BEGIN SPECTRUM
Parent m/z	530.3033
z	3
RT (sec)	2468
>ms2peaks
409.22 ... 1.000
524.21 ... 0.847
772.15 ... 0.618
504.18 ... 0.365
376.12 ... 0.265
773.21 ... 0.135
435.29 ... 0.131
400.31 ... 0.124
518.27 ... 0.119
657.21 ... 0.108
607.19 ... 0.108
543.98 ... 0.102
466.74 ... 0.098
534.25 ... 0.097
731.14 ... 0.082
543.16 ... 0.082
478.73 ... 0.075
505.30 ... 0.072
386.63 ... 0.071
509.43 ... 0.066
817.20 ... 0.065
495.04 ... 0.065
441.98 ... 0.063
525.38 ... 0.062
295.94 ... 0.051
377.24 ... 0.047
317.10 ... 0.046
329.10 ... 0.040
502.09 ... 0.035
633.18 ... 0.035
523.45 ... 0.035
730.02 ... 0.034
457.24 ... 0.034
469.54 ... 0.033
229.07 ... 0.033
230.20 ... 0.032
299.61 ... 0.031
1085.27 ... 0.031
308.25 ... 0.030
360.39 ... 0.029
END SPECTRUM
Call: (tmt)-SVQIDPSEQK(tmt)
Estimated confidence: high
Mods: a TMT 6/10/11-plex tag on the N-terminus and a TMT 6/10/11-plex tag on K10; Explained intensity: 84%; Bond coverage: 7 of 9; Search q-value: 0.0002; From protein: Ankyrin repeat and sterile alpha motif domain-containing protein 1B (Anks1b, Q8BIZ1); Precursor neutral mass: 1587.888 Da; Order not shown by the fragments: S1-Q3
Annotation: y1 at 376.12 | y2 at 504.18 | y3 at 633.18 | y5 at 817.20 | y5²⁺ at 409.22 | y6²⁺ at 466.74 | b3 at 543.98 | b4 at 657.21 | b5 at 772.15 | b5²⁺ at 386.63 | b6²⁺ at 435.29 | b7²⁺ at 478.73 | b8 at 1085.27 | b8²⁺ at 543.16 | b9²⁺ at 607.19 | y5-H2O²⁺ at 400.31 | b7-H2O²⁺ at 469.54 | b8-H2O²⁺ at 534.25 | precursor-H2O³⁺ at 524.21 | y1 13C at 377.24 | y2 13C at 505.30 | b5 13C at 773.21

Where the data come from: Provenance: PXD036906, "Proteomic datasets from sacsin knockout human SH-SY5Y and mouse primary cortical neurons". The sample was prepared from Mus musculus. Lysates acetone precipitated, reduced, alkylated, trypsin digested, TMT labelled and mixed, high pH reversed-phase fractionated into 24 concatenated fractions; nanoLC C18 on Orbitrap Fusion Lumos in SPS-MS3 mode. The enzyme used for digestion was trypsin. The fragmentation method was CID. Expect fragment mass errors of up to 0.5 m/z.